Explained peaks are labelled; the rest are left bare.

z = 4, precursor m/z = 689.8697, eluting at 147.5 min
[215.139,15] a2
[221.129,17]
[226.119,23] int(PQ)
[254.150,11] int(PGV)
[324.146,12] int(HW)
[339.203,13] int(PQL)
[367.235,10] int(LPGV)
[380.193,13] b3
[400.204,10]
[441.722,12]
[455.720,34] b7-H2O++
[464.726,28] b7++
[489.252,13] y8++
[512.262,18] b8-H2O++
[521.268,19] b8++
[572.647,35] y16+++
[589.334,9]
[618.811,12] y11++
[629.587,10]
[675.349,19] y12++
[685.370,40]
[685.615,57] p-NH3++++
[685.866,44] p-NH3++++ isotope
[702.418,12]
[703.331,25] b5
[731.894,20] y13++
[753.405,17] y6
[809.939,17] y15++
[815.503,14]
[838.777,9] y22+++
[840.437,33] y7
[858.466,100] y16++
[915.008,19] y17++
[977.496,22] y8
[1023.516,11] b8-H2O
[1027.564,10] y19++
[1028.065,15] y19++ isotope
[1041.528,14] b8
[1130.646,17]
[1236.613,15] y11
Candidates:
- ELHWHPQLPGVLLSTAHSGFNIFR (confidence 99%)
Molecular formula: C129H190N36O32; Calculated monoisotopic mass: 2755.4347 Da; Error: +5.4 ppm; Explained intensity: 83%; Bond coverage: 12 of 23; Protein match: Glutamate-rich WD repeat-containing protein 1 (l(2)09851, Q8SYL1); Position in protein: 429-452; Taxon: Drosophila melanogaster; Order not fixed by the main ion series: E1-L2, W4-H5, P6-Q7, G10-V11, S14-A16, G19-R24

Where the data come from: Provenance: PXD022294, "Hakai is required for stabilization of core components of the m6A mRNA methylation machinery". This one is from Drosophila melanogaster. The sample: strain: S2R+; material: cells; silac mix: Hakai knockdown (heavy) vs lacZ control knockdown (light), forward. The peptides come from proteins digested with trypsin. Fragmentation was carried out by HCD, with Q Exactive Plus as the instrument.